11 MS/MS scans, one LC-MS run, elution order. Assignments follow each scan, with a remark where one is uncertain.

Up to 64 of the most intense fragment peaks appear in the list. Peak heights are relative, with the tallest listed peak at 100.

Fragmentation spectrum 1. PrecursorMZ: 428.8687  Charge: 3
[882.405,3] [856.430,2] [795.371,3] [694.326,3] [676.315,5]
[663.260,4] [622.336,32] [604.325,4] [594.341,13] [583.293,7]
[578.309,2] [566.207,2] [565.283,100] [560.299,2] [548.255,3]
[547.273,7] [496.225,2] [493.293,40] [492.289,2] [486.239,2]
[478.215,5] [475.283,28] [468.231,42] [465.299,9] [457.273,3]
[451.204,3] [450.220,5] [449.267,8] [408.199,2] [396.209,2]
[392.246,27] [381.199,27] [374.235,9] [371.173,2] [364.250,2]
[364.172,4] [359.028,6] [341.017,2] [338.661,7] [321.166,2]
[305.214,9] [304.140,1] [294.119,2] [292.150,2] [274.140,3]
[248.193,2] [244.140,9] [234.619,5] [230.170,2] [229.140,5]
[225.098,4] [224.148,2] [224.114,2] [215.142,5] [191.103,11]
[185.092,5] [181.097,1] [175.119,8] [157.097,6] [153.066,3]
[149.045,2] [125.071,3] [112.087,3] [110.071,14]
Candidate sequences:
1. (+304.21)-STEPSHS(+79.97)R - 99%
Error: +0.8 ppm
Intensity explained: 77%
Residues the ladder does not order: S5-S7
Peaks accounted for:
m/z 110.071: immonium H
m/z 112.087: immonium R-NH3
m/z 157.097: internal PS-CO
m/z 175.119: y1
m/z 185.092: internal PS
m/z 191.103: y3-H3PO4 2+
m/z 225.098: internal SH
m/z 234.619: y4-H3PO4 2+
m/z 244.140: y2-H3PO4
m/z 305.214: intact tag
m/z 364.250: a1
m/z 381.199: y3-H3PO4
m/z 392.246: b1
m/z 396.209: p-H3PO4 3+
m/z 465.299: a2
m/z 468.231: y4-H3PO4
m/z 475.283: b2-H2O
m/z 493.293: b2
m/z 565.283: y5-H3PO4
m/z 566.207: y4
m/z 594.341: a3
m/z 604.325: b3-H2O
m/z 622.336: b3
m/z 663.260: y5
m/z 694.326: y6-H3PO4
m/z 795.371: y7-H3PO4

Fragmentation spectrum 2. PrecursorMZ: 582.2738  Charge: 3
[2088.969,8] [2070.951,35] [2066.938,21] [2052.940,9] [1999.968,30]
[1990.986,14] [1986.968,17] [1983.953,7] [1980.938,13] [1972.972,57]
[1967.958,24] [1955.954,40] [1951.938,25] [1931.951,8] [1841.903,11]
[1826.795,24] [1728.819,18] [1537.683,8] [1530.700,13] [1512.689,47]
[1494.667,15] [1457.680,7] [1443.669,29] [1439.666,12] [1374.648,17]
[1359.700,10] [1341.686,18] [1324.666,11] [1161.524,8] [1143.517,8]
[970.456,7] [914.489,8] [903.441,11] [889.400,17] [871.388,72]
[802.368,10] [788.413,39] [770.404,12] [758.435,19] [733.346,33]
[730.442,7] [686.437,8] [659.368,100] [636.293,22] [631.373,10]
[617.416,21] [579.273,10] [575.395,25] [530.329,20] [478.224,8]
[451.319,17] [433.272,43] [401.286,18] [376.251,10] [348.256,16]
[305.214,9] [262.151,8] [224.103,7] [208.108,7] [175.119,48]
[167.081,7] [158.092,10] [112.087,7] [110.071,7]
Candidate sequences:
1. (+304.21)-AGPEVSS(+79.97)PGTSESR - 90%
2. (+304.21)-AGPEVS(+79.97)SPGTSESR - 10%
The doubt is over which residue is modified.
Error: -0.3 ppm
Intensity explained: 34%
Residues the ladder does not order: S6-S7, S11-E12
Peaks accounted for, assuming the first:
m/z 112.087: immonium R-NH3
m/z 158.092: y1-NH3
m/z 175.119: y1
m/z 262.151: y2
m/z 305.214: intact tag
m/z 348.256: a1
m/z 376.251: b1
m/z 433.272: b2
m/z 478.224: y4
m/z 530.329: b3
m/z 579.273: y5
m/z 631.373: a4
m/z 636.293: y6
m/z 659.368: b4
m/z 730.442: a5
m/z 733.346: y7
m/z 758.435: b5
m/z 802.368: y8-H3PO4
m/z 889.400: y9-H3PO4
m/z 914.489: b7-H3PO4

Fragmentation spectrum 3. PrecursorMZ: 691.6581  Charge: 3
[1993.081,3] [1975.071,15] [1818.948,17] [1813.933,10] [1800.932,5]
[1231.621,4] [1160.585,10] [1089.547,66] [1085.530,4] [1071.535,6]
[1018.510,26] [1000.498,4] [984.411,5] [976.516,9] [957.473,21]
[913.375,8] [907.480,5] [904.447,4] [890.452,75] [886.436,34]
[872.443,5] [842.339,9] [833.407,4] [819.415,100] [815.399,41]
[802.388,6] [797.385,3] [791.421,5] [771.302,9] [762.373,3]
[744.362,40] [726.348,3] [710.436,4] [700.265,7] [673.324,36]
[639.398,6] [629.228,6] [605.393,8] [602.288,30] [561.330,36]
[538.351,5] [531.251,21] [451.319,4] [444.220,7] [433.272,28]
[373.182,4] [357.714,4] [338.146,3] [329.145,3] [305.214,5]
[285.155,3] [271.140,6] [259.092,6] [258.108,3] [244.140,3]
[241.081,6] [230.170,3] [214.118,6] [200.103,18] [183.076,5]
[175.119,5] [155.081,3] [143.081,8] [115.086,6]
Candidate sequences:
1. (+304.21)-QQEEAQAAAAAASAES(+79.97)R - 99%
Error: +1.4 ppm
Intensity explained: 85%
Residues the ladder does not order: S13-S16
Peaks accounted for:
m/z 115.086: internal AA-CO
m/z 143.081: internal AA
m/z 175.119: y1
m/z 200.103: internal AQ
m/z 214.118: internal AAA
m/z 241.081: internal EE-H2O
m/z 244.140: y2-H3PO4
m/z 258.108: internal QE
m/z 259.092: internal EE
m/z 271.140: internal AQA
m/z 285.155: internal AAAA
m/z 305.214: intact tag
m/z 329.145: internal EAQ
m/z 373.182: y3-H3PO4
m/z 433.272: b1
m/z 444.220: y4-H3PO4
m/z 531.251: y5-H3PO4
m/z 561.330: b2
m/z 602.288: y6-H3PO4
m/z 629.228: y5
m/z 673.324: y7-H3PO4
m/z 700.265: y6
m/z 744.362: y8-H3PO4
m/z 771.302: y7
m/z 791.421: a4
m/z 802.388: b4-NH3
m/z 815.399: y9-H3PO4
m/z 819.415: b4
m/z 842.339: y8
m/z 872.443: b5-H2O
m/z 886.436: y10-H3PO4
m/z 890.452: b5
m/z 913.375: y9
m/z 957.473: y11-H3PO4
m/z 984.411: y10
m/z 1000.498: b6-H2O
m/z 1018.510: b6
m/z 1071.535: b7-H2O
m/z 1085.530: y12-H3PO4
m/z 1089.547: b7
m/z 1160.585: b8
m/z 1231.621: b9

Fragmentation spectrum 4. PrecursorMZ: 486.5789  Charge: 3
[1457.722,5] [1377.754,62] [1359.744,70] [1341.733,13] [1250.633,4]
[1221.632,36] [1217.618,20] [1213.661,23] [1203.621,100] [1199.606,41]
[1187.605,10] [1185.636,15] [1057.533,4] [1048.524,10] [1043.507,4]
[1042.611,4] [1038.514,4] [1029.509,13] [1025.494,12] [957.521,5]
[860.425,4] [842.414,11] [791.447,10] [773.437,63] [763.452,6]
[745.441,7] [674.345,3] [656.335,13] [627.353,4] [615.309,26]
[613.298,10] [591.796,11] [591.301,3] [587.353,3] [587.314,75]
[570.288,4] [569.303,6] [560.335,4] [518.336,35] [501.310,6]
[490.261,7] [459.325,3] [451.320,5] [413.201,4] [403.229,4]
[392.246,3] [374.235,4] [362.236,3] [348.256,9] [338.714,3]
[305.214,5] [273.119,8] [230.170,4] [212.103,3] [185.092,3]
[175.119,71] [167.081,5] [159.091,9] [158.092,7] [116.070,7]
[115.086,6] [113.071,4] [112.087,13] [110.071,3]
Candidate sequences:
1. (+304.21)-GRWS(+79.97)PSLDR - 99%
Error: +0.0 ppm
Intensity explained: 39%
Residues the ladder does not order: W3-S4, L7-D8
Peaks accounted for:
m/z 112.087: immonium R-NH3
m/z 158.092: y1-NH3
m/z 159.091: immonium W
m/z 175.119: y1
m/z 273.119: y2-NH3
m/z 305.214: intact tag
m/z 362.236: b1
m/z 403.229: y3
m/z 413.201: internal PSLD
m/z 490.261: y4
m/z 501.310: b2-NH3
m/z 518.336: b2
m/z 569.303: y5-H2O
m/z 570.288: y5-NH3
m/z 587.314: y5
m/z 656.335: y6-H3PO4
m/z 773.437: b4-H3PO4
m/z 842.414: y7-H3PO4
m/z 957.521: b6-H3PO4
m/z 1185.636: b8-H3PO4
m/z 1457.722: p

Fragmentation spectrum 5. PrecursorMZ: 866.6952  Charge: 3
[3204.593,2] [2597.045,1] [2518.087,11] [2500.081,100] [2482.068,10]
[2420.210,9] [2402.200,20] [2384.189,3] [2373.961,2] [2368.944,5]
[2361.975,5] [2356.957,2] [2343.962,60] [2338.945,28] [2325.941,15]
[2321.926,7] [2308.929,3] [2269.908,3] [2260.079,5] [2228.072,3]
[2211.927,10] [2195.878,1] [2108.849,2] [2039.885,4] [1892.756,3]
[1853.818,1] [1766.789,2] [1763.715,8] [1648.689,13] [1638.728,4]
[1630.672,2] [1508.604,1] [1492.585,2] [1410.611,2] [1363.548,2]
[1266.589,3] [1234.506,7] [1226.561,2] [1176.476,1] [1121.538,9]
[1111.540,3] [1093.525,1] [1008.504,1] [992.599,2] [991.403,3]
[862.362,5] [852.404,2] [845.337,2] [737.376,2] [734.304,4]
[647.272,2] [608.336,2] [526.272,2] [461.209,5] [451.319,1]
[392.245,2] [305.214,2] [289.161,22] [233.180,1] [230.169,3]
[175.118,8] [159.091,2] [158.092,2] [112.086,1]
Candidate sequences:
1. (+304.21)-SFS(+79.97)EDREEGWEQSGEGDGGR - 90%
2. (+304.21)-S(+79.97)FSEDREEGWEQSGEGDGGR - 5%
The doubt is over which residue is modified.
Error: +0.4 ppm
Intensity explained: 28%
Residues the ladder does not order: F2-S3, G9-W10, G14-E15, G16-D17
Peaks accounted for, assuming the first:
m/z 112.086: immonium R-NH3
m/z 158.092: y1-NH3
m/z 159.091: immonium W
m/z 175.118: y1
m/z 289.161: y3
m/z 305.214: intact tag
m/z 392.245: b1
m/z 461.209: y5
m/z 608.336: b3-H3PO4
m/z 647.272: y7
m/z 734.304: y8
m/z 737.376: b4-H3PO4
m/z 845.337: y9-NH3
m/z 852.404: b5-H3PO4
m/z 862.362: y9
m/z 991.403: y10
m/z 1008.504: b6-H3PO4
m/z 1234.506: y12
m/z 1266.589: b8-H3PO4
m/z 1363.548: y13
m/z 1492.585: y14
m/z 1630.672: y15-H2O
m/z 1638.728: b11-H3PO4
m/z 1648.689: y15
m/z 1763.715: y16
m/z 1766.789: b12-H3PO4
m/z 1853.818: b13-H3PO4
m/z 1892.756: y17
m/z 2039.885: b15-H3PO4
m/z 2108.849: y19-H3PO4
m/z 2211.927: b17-H3PO4

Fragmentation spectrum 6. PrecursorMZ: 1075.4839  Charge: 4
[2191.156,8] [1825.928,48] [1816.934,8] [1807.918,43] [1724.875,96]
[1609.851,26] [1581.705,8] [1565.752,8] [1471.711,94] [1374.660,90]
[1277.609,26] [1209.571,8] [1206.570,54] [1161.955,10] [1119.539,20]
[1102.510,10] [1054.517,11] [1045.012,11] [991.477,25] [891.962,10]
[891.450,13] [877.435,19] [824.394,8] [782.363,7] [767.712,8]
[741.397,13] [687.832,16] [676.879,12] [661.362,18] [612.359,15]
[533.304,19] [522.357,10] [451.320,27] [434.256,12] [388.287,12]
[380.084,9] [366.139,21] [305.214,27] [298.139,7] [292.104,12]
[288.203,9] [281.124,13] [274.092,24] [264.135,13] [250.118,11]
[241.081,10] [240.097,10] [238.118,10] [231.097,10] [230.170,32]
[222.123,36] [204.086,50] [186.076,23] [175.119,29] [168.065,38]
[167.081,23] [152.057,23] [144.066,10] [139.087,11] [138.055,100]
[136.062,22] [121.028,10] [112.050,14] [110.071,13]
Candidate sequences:
1. (+304.21)-EIK(+304.21)EDEEQDTPDS(+79.97)PNGSTS(+79.97)PPASQNSEQGSTLR - 60%
2. (+304.21)-EIK(+304.21)EDEEQDTPDS(+79.97)PNGS(+79.97)TSPPASQNSEQGSTLR - 15%
3. (+304.21)-EIK(+304.21)EDEEQDTPDSPNGS(+79.97)TS(+79.97)PPASQNSEQGSTLR - 10%
4. (+304.21)-EIK(+304.21)EDEEQDTPDS(+79.97)PNGST(+79.97)SPPASQNSEQGSTLR - 5%
The doubt is over which residue is modified.
Peaks accounted for, assuming the first:
m/z 175.119: y1
m/z 288.203: y2
m/z 305.214: intact tag
m/z 380.084: internal PDS(+79.97)
m/z 434.256: b1
m/z 533.304: y5
m/z 612.359: b5 2+
m/z 661.362: y6
m/z 676.879: b6 2+
m/z 687.832: y13 2+
m/z 741.397: b7 2+
m/z 877.435: y8
m/z 991.477: y9
m/z 1102.510: y10-NH3
m/z 1119.539: y10
m/z 1206.570: y11
m/z 1277.609: y12
m/z 1374.660: y13
m/z 1471.711: y14
m/z 1609.851: b8
m/z 1724.875: b9
m/z 1807.918: b10-H2O
m/z 1825.928: b10

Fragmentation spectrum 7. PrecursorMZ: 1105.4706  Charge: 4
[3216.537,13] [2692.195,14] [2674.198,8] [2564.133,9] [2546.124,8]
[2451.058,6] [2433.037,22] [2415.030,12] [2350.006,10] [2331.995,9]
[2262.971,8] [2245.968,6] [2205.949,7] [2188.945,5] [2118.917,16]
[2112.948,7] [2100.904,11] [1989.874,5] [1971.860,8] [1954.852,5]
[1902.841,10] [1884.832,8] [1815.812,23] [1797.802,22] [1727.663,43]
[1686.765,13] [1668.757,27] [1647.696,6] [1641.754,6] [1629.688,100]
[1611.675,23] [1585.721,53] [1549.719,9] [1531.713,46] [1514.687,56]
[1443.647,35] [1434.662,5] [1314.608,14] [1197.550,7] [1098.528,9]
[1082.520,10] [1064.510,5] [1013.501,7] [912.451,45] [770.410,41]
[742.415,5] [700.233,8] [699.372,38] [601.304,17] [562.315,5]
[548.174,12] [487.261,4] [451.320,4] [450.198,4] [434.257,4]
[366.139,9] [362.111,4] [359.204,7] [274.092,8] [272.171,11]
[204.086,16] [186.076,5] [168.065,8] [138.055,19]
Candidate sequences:
1. (+304.21)-EGAHAPC(+57.02)ASEEAATESSESGSTLQPPS(+79.97)ADS(+79.97)TPDVNQSPR - 85%
2. (+304.21)-EGAHAPC(+57.02)ASEEAATESSESGSTLQPPS(+79.97)ADST(+79.97)PDVNQSPR - 10%
The doubt is over which residue is modified.
Error: +0.9 ppm
Intensity explained: 80%
Residues the ladder does not order: G2-A3, P6-A8, S9-E10, P25-S30, P32-V34, P38-R39
Peaks accounted for, assuming the first:
m/z 272.171: y2
m/z 359.204: y3
m/z 362.111: internal PPS(+79.97)
m/z 434.257: b1
m/z 487.261: y4
m/z 548.174: internal PPS(+79.97)AD
m/z 562.315: b3
m/z 601.304: y5
m/z 699.372: b4
m/z 742.415: a5
m/z 770.410: b5
m/z 912.451: y8
m/z 1013.501: y9
m/z 1082.520: y10-H3PO4
m/z 1098.528: b8
m/z 1197.550: y11-H3PO4
m/z 1314.608: b10
m/z 1443.647: b11
m/z 1514.687: b12
m/z 1585.721: b13
m/z 1611.675: b29-NH3 2+
m/z 1629.688: y15-H3PO4
m/z 1647.696: y32-H3PO4 2+
m/z 1668.757: b14-H2O
m/z 1686.765: b14
m/z 1727.663: y15
m/z 1797.802: b15-H2O
m/z 1815.812: b15
m/z 1884.832: b16-H2O
m/z 1902.841: b16
m/z 1971.860: b17-H2O
m/z 1989.874: b17
m/z 2100.904: b18-H2O
m/z 2118.917: b18
m/z 2205.949: b19
m/z 2262.971: b20
m/z 2331.995: b21-H2O
m/z 2350.006: b21
m/z 2433.037: b22-H2O
m/z 2451.058: b22
m/z 2546.124: b23-H2O
m/z 2564.133: b23
m/z 2674.198: b24-H2O
m/z 2692.195: b24

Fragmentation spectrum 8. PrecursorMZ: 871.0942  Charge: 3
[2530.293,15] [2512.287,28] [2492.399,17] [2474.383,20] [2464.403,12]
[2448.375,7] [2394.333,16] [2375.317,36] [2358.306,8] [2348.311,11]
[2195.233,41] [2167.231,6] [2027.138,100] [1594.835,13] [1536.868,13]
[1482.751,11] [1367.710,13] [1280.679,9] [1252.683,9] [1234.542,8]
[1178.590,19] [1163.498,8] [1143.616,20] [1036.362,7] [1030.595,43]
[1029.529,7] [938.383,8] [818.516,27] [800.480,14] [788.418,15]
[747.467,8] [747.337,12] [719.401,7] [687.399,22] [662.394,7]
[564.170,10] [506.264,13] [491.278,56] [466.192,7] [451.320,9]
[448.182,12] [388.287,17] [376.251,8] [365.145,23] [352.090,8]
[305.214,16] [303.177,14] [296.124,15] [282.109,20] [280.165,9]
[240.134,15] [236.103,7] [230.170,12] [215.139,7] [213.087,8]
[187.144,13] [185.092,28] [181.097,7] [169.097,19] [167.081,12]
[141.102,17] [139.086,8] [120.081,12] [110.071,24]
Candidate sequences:
1. (+304.21)-S(+79.97)DSC(+57.02)SDFTAILPDK(+304.21)PNR - 35%
2. (+304.21)-SDSC(+57.02)S(+79.97)DFTAILPDK(+304.21)PNR - 15%
3. (+304.21)-SDS(+79.97)C(+57.02)SDFTAILPDK(+304.21)PNR - 10%
The doubt is over which residue is modified.
Peaks accounted for, assuming the first:
m/z 120.081: immonium F
m/z 305.214: intact tag
m/z 818.516: y4
m/z 938.383: b6-H3PO4
m/z 1030.595: y6
m/z 1036.362: b6

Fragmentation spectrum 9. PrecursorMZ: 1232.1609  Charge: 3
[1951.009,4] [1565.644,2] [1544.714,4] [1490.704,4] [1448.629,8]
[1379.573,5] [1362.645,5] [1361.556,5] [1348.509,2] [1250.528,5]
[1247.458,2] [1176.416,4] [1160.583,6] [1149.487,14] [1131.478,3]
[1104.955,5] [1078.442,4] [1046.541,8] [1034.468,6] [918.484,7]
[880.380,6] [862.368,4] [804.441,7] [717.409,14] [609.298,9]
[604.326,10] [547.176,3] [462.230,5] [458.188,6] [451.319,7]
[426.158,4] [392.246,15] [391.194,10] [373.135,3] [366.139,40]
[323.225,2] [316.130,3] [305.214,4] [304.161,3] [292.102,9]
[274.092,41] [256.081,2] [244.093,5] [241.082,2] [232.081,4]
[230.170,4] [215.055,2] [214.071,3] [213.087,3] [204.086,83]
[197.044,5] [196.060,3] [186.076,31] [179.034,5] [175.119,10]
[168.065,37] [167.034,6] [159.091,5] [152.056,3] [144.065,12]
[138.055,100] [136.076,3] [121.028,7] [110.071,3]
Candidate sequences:
1. (+304.21)-SPDLSNQNSDQANEEWETAS(+79.97)ESS(+79.97)DFASER - 50%
2. (+304.21)-SPDLSNQNSDQANEEWETAS(+79.97)ES(+79.97)SDFASER - 45%
The doubt is over which residue is modified.
Peaks accounted for, assuming the first:
m/z 159.091: immonium W
m/z 175.119: y1
m/z 304.161: y2
m/z 305.214: intact tag
m/z 373.135: internal NEE
m/z 391.194: y3
m/z 392.246: b1
m/z 462.230: y4
m/z 604.326: b3
m/z 609.298: y5
m/z 717.409: b4
m/z 804.441: b5
m/z 880.380: y8-H3PO4
m/z 918.484: b6
m/z 1046.541: b7
m/z 1160.583: b8
m/z 1176.416: y10-H3PO4
m/z 1247.458: y11-H3PO4
m/z 1348.509: y12-H3PO4
m/z 1362.645: b10
m/z 1490.704: b11
m/z 1544.714: b12-NH3

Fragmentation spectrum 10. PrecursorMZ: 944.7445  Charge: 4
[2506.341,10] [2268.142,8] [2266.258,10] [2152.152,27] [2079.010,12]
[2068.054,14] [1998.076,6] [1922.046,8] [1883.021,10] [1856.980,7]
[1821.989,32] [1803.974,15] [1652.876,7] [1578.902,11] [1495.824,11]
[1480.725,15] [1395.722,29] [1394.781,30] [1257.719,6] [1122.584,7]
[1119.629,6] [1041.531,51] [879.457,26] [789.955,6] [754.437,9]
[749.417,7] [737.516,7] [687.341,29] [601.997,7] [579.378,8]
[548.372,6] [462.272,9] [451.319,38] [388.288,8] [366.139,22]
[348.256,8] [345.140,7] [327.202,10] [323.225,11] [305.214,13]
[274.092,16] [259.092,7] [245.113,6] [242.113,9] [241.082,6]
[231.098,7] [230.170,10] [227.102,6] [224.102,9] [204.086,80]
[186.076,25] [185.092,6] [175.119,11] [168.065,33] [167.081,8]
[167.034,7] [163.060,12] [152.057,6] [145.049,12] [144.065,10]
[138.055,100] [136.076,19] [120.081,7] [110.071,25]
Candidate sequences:
1. (+304.21)-RLNNLSPASHLASSS(+79.97)PPPGLPSGLPSGLPSGSPSR - 65%
2. (+304.21)-RLNNLSPASHLASS(+79.97)SPPPGLPSGLPSGLPSGSPSR - 15%
3. (+304.21)-RLNNLSPASHLAS(+79.97)SSPPPGLPSGLPSGLPSGSPSR - 10%
The doubt is over which residue is modified.
Peaks accounted for, assuming the first:
m/z 110.071: immonium H
m/z 175.119: y1
m/z 224.102: internal PSG-H2O
m/z 242.113: internal PSG
m/z 305.214: intact tag
m/z 462.272: internal PPPGL
m/z 687.341: y7
m/z 754.437: b11 2+
m/z 789.955: b12 2+
m/z 1041.531: y11
m/z 1257.719: b9
m/z 1394.781: b10
m/z 1395.722: y15
m/z 1578.902: b12
m/z 1821.989: b15-H3PO4
m/z 1856.980: y20
m/z 2268.142: b19

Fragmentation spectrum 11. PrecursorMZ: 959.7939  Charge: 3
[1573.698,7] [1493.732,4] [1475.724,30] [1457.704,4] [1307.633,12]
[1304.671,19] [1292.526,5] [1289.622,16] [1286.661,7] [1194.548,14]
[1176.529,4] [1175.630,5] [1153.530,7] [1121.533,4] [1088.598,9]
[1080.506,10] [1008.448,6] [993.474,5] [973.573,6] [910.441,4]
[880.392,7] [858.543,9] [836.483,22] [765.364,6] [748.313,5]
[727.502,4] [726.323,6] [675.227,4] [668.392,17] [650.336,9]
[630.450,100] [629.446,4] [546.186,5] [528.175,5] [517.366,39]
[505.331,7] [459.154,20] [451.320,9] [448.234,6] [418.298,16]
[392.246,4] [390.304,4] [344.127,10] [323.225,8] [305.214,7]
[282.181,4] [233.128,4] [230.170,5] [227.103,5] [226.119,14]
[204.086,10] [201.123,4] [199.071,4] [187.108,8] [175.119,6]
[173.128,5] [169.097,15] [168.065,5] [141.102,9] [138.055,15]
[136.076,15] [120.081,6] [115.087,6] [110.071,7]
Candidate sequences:
1. (+304.21)-LVLPMDDSEPALNSLDDTRHS(+79.97)PA - 95%
2. (+304.21)-LVLPMDDSEPALNSLDDT(+79.97)RHSPA - 5%
The doubt is over which residue is modified.
Error: +0.4 ppm
Intensity explained: 64%
Residues the ladder does not order: P10-L12, N13-D17, T18-S21, P22-A23
Peaks accounted for, assuming the first:
m/z 110.071: immonium H
m/z 169.097: y2-H2O
m/z 173.128: internal SL-CO
m/z 187.108: y2
m/z 201.123: internal SL
m/z 227.103: internal EP
m/z 282.181: internal PAL
m/z 305.214: intact tag
m/z 344.127: internal PMD
m/z 390.304: a1
m/z 418.298: b1
m/z 459.154: internal PMDD
m/z 517.366: b2
m/z 546.186: internal PMDDS
m/z 630.450: b3
m/z 650.336: y6-H3PO4
m/z 675.227: internal PMDDSE
m/z 727.502: b4
m/z 748.313: y6
m/z 765.364: y7-H3PO4
m/z 858.543: b5
m/z 880.392: y8-H3PO4
m/z 973.573: b6
m/z 993.474: y9-H3PO4
m/z 1080.506: y10-H3PO4
m/z 1088.598: b7
m/z 1175.630: b8
m/z 1194.548: y11-H3PO4
m/z 1286.661: b9-H2O
m/z 1292.526: y11
m/z 1304.671: b9
m/z 1307.633: y12-H3PO4
m/z 1475.724: y14-H3PO4
m/z 1573.698: y14

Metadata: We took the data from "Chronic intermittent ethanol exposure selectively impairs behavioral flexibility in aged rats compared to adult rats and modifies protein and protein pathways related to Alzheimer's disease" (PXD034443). Species: Rattus norvegicus. Experimental condition: material: hippocampus; time: aged (70 weeks old at start); extract: phosphopeptide enrichment; tmt mix: ethanol gavage and water gavage rats; fraction: 11. Cleaved with trypsin. Instrument for these spectra: Q Exactive HF.